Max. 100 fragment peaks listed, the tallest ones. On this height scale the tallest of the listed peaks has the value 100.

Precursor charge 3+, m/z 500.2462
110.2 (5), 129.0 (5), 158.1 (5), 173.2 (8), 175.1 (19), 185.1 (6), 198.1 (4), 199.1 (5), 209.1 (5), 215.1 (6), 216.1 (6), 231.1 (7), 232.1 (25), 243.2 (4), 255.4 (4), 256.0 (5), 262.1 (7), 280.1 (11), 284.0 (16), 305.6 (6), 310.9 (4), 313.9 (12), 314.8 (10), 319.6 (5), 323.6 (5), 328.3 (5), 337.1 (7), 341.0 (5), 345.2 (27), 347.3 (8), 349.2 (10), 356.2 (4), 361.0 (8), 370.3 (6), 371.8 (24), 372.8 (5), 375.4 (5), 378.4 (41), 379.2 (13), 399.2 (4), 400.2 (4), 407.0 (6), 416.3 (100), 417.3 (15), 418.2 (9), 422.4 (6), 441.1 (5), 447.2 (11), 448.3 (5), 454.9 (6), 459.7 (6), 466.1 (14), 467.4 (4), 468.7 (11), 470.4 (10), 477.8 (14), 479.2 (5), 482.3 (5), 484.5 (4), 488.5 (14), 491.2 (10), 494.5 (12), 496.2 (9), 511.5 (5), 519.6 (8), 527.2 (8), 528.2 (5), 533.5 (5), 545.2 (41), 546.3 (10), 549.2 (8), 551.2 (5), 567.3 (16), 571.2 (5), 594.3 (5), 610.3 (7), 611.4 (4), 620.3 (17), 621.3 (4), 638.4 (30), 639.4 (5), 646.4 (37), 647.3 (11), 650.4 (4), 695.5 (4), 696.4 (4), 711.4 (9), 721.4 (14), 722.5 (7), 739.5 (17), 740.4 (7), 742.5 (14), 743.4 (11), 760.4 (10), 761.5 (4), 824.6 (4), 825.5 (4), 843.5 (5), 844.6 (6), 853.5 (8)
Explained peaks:
- 175.1: y1 +R
- 232.1: y2 +G
- 345.2: y3 +L
- 416.3: y4 +A
- 545.2: y5 +E
- 646.4: y6 +T
- 760.4: y7 +N
- 280.1: b3 +AAH
- 337.1: b4 +G
- 466.1: b5 +E
- 567.3: b6 +T
- 638.4: b7 +A
- 739.5: b8 +T
- 853.5: b9 +N
- 477.8: b10^2 +T
- 527.2: y5-H2O
- 620.3: b7-H2O
- 468.7: b10-H2O^2
- 494.5: parent-H2O^3
- 110.2: immonium H
- 417.3: y4+i
- 546.3: y5+i
- 621.3: b7-H2O+i
- 639.4: b7+i
- 647.3: y6+i
- 740.4: b8+i
- 761.5: y7+i
Sequence: AAHGETATNTEALGR
ID confidence: 0.99
PTMs: none; Formula: C60H99N21O24; Error: -0.3 ppm; Explained intensity: 48%; Cleavages seen: 12 of 14

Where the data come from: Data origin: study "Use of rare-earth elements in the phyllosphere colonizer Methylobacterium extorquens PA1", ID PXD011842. The biological material was derived from Methylorubrum extorquens PA1. Conditions of this sample: strain: PA1; material: bacterial cells. Proteolysis was carried out with trypsin. How were the spectra acquired? On Orbitrap Fusion, using HCD. Fragments were measured at unit resolution, so match them within 0.5 m/z.